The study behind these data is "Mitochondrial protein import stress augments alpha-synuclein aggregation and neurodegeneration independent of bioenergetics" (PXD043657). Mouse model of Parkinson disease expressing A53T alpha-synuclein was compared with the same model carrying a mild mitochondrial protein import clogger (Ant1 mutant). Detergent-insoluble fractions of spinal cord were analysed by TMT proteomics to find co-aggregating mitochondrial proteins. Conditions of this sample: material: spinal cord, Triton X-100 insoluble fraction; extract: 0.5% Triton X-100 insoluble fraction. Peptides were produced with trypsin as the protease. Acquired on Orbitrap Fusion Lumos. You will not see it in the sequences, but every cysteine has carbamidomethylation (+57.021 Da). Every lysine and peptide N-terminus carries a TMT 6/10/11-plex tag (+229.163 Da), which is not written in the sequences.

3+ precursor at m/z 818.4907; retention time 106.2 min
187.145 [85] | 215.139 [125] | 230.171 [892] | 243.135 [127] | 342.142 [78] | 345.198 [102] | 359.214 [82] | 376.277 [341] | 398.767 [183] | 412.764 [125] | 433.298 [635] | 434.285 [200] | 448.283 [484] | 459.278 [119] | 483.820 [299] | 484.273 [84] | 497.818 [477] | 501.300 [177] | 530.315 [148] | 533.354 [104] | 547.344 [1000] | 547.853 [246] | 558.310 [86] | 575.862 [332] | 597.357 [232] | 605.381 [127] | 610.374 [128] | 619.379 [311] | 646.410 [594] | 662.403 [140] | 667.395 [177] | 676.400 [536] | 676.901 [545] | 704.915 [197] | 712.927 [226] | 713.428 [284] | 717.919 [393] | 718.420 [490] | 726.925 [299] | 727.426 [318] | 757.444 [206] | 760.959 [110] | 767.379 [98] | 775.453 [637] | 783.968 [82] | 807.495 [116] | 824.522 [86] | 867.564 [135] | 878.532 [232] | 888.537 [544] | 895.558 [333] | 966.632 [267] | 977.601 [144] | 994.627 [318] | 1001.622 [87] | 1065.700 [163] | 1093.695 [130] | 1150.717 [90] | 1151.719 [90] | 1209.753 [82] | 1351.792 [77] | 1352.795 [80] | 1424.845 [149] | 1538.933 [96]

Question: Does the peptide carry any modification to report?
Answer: None.

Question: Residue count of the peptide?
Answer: Residues: 19.

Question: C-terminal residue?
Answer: Residue: lysine (K).

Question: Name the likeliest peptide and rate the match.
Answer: DRLPLAVVGSNTIIEVNGK
How sure: 99%

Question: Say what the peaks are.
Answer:
y3 547.344
tag ion 230.171
y5 775.453
y2 433.298
y4 646.410
b11++ iso1 676.901
y6 888.537
b11++ 676.400
b12-H2O++ iso1 718.420
b6++ 448.283
b7++ 497.818
b12-H2O++ 717.919
y1 376.277
b6 895.558
b9++ 575.862
b12++ iso1 727.426
b7 994.627
b10++ 619.379
b12++ 726.925
a7 966.632
b6-NH3 878.532
b3-NH3 597.357
y5-H2O 757.444
b2 501.300
b11-H2O++ 667.395
a8 1065.700
y3-NH3 530.315
b7-NH3 977.601
a6 867.564
b8 1093.695
b10-H2O++ 610.374
internal IE 243.135
internal TI 215.139
b5++ 412.764
b5-NH3 807.495
b1 345.198
b9 iso1 1151.719
b9 1150.717
y7 1001.622
b5 824.522
internal TI-CO 187.145
b2-NH3 484.273
b11 iso1 1352.795
b11 1351.792